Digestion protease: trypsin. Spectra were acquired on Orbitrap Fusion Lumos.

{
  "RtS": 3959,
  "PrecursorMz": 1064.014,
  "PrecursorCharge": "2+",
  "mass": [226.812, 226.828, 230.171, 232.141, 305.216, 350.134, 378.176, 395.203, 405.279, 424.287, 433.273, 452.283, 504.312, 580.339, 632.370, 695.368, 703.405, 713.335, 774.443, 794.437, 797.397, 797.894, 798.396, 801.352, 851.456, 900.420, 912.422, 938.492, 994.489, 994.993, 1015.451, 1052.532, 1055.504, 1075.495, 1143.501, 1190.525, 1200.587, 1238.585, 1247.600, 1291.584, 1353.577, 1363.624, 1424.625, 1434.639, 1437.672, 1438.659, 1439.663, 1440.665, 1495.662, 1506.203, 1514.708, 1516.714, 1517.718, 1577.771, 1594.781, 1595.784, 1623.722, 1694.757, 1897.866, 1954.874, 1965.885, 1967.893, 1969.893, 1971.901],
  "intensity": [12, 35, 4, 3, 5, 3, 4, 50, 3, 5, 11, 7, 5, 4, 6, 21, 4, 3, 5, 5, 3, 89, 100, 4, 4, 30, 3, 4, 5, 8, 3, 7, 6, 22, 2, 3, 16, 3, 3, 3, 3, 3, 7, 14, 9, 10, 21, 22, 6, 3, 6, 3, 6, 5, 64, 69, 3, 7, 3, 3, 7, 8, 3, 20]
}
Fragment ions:
713.34: y5
1075.50: y8 +YAQ
1190.53: y9 +D
1353.58: y10 +Y
1424.63: y11 +A
1495.66: y12 +A
1623.72: y13 +Q
1694.76: y14 +A
433.27: b1 +[TMTpro]-Q
504.31: b2 +A
632.37: b3 +Q
703.41: b4 +A
774.44: b5 +A
1052.53: b7 +YD
405.28: a1
1055.50: precursor-NH3++
305.22: whole tag
ID: [TMTpro]-QAQAAYDYAQNFYNR
Estimated probability: 90%
Modifications: a TMTpro tag on the N-terminus
Elemental formula: C89[13C]7H136N24[15N]2O29
Share of listed intensity explained: 13%
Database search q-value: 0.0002
Precursor neutral mass: 2126.013 Da